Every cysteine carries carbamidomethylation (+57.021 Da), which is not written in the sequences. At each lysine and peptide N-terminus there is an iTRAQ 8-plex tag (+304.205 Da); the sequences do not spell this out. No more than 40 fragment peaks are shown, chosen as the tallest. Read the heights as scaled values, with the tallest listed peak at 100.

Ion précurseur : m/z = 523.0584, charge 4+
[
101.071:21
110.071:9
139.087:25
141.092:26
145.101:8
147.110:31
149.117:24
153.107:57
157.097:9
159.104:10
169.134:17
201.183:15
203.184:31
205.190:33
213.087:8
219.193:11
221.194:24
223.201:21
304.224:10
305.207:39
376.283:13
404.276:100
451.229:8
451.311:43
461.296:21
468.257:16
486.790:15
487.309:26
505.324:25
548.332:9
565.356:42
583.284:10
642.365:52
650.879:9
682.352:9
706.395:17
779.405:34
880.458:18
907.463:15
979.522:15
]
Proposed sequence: VTPVDRVPDQLNK (0.99)
Mods: only the fixed ones
Chemical formula: C78[13C]14H157N25[15N]2O27
Precursor error: -5.1 ppm
Intensity explained: 39%
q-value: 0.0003
Organism: Capra hircus
Peaks accounted for:
y1: 451.311
y2: 565.356
b1: 404.276
b2: 505.324
b6(2+): 486.790
b9(2+): 642.365
b10(2+): 706.395
y2-NH3: 548.332
b2-H2O: 487.309
a1: 376.283
imm Q: 101.071

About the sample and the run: Source species: Capra hircus. The sample: strain: Anhui white goat; material: ovary; itraq mix: prepubertal and pubertal ovaries. Protease: trypsin. The experiment used Q Exactive HF as its mass spectrometer.